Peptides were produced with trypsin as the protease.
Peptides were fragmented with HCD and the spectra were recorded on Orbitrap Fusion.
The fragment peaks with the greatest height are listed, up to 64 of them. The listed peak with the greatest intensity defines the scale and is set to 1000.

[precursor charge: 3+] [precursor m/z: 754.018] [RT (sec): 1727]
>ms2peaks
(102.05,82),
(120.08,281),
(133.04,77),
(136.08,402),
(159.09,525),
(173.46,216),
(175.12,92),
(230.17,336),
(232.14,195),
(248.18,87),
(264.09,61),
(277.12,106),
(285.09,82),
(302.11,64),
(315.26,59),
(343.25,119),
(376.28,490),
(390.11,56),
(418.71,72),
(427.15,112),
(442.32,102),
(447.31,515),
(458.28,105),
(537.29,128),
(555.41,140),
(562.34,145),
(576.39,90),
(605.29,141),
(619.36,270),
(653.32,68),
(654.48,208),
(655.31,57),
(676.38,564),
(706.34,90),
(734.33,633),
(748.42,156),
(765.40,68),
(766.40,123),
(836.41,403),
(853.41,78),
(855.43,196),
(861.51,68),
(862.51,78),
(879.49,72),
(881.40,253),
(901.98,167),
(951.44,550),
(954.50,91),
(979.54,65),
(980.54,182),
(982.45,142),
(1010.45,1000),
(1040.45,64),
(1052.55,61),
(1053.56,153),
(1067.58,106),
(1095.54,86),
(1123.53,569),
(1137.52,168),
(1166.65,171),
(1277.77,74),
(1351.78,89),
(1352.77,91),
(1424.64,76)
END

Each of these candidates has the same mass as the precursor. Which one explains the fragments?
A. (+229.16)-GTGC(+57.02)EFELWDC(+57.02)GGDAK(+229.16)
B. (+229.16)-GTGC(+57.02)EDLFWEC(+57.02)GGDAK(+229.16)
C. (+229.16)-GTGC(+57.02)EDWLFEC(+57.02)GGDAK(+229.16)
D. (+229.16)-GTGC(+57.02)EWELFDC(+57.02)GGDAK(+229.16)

It is A, (+229.16)-GTGC(+57.02)EFELWDC(+57.02)GGDAK(+229.16).

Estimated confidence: 99%
Assignments:
mz,ion
1010.45,b7+
734.33,b5+
1123.53,b8+
676.38,y5+
951.44,y7+
159.09,Imm-W
447.31,y2+
376.28,y1+
836.41,y6+
230.17,tag ion
120.08,Imm-F
619.36,y4+
881.40,b6+
1137.52,y8+
562.34,y3+
982.45,a7+
605.29,b4+
277.12,int EF
706.34,a5+
1095.54,a8+
102.05,Imm-E
853.41,a6+
133.04,Imm-C(cam)
1424.64,b10+
418.71,y6++
302.11,int WD
390.11,int DC(+57.02)GG
Likely also present: (+229.16)-IVIVPSLNPDGR (2+, m/z 754.95): y1+ 175.12, y2+ 232.14, b2+ 442.32, b3+ 555.41, b4+ 654.48, y8+ 855.43, y9+ 954.50, y10+ 1067.58, y11+ 1166.65, b10+ 1277.77